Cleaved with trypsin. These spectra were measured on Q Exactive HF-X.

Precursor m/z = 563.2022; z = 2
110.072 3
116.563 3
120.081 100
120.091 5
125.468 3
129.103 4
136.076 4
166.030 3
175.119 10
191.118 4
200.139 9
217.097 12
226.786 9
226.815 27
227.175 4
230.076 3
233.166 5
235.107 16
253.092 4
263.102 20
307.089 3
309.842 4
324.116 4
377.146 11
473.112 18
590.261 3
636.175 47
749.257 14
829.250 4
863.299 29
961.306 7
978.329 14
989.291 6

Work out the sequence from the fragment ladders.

With m/z 563.2022 and charge 2+, the precursor has a neutral mass of 1124.390 Da.

y ladder from the C-terminus, baseline water + proton = 19.018:
y1 175.119: +156.101 = R
y2 324.116: +148.997 = C(+45.99)
y3 473.112: +148.996 = C(+45.99)
y4 636.175: +163.063 = Y
y5 749.257: +113.082 = L/I
y6 863.299: +114.042 = N
y7 978.329: +115.030 = D
From the final y ion to the full peptide (MH+): 147.07 = F

b series, reading in from the N-terminus, initial value a proton (1.007):
b2 263.102: +262.095 = possibly C(+45.99) + L/I, or D + F, or M + M (order not shown)
b3 377.146: +114.044 = N

Match: FDNLYC[+45.9877]C[+45.9877]R, calculated mass 1124.391 Da. The ladders do not distinguish L from I.

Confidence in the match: 99%
Labelled peaks: [(120.081, "immonium F"), (136.076, "immonium Y"), (175.119, "y1+"), (230.076, "int. DN"), (235.107, "a2+"), (263.102, "b2+"), (307.089, "y2-NH3+"), (324.116, "y2+"), (377.146, "b3+"), (473.112, "y3+"), (636.175, "y4+"), (749.257, "y5+"), (863.299, "y6+"), (961.306, "y7-NH3+"), (978.329, "y7+")]